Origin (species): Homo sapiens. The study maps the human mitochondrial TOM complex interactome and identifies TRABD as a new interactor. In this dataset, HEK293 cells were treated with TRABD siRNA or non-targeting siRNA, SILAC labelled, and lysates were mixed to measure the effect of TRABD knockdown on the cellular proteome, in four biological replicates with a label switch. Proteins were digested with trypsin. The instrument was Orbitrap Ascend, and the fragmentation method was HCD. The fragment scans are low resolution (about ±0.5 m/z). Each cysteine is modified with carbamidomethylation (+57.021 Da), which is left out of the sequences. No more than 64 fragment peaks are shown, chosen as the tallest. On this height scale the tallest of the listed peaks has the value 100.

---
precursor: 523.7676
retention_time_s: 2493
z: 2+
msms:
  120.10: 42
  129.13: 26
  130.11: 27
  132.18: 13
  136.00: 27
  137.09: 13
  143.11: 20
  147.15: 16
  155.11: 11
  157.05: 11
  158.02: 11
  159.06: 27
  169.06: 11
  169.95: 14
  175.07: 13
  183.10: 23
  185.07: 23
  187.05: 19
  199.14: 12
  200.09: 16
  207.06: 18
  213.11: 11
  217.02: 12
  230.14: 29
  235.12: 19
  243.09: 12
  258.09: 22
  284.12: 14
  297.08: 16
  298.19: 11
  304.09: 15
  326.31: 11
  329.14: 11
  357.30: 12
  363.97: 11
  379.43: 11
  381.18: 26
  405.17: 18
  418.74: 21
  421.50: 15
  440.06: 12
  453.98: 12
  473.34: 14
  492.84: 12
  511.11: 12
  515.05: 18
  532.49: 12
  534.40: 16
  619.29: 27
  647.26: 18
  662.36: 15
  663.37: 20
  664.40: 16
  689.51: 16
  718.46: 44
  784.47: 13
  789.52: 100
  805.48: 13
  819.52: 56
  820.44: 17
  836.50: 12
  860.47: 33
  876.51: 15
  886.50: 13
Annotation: 789.52 y7 | 718.46 y6 | 860.47 y8 | 230.14 a2 | 136.00 imm(Y) | 185.07 y1 | 258.09 b2 | 405.17 y3 | 647.26 y5 | 329.14 b3
Interpretation: WAAALEGYR(+10.01) (confidence 0.99)
PTMs: a heavy SILAC label on R9; Molecular formula: C42[13C]6H69N9[15N]4O13; Error: -1.3 ppm; Backbone bonds with an ion: 6 of 8; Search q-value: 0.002; Organism: Homo sapiens; Order not fixed by the main ion series: L5-E6, G7-Y8